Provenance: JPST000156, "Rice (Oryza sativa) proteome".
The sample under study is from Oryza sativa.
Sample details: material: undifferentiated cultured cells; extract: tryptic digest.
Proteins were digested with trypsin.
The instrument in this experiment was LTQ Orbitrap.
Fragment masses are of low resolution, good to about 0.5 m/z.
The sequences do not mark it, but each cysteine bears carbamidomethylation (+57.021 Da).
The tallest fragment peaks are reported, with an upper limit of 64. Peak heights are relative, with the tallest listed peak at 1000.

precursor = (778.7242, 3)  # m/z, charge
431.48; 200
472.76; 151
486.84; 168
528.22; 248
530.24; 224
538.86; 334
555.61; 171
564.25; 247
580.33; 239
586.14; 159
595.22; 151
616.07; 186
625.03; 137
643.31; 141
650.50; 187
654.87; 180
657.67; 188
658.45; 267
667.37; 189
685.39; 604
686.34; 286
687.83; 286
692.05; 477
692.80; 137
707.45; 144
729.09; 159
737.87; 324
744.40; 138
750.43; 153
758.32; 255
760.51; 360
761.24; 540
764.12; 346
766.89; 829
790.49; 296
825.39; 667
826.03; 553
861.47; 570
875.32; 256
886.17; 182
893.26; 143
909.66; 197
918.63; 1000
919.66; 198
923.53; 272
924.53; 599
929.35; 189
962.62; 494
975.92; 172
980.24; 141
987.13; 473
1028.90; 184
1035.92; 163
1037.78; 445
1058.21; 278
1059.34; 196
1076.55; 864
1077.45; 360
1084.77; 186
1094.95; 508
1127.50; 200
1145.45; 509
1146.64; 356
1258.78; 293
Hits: {"FITHSVPFSEINTAFDLMHK": "99%"}
Calculated monoisotopic mass: 2333.1514 Da | Error: -0.3 ppm | Bonds covered: 14 of 19 | Measured neutral mass: 2333.151 Da
Interpreted peaks:
918.63 y_16++
1076.55 y_9+
825.39 y_14++
685.39 b_6+
861.47 y_7+
1145.45 b_10+
1094.95 b_19++
962.62 y_8+
692.05 y_18+++
987.13 y_17++
1037.78 y_18++
1077.45 y_9+ 13C
1146.64 b_10+ 13C
538.86 y_9++
737.87 b_13++
790.49 y_6+
1258.78 b_11+
686.34 b_6+ 13C
875.32 y_15++
528.22 y_4+
431.48 y_7++
667.37 b_6-H2O+
929.35 b_8+
595.22 y_10++
643.31 y_5+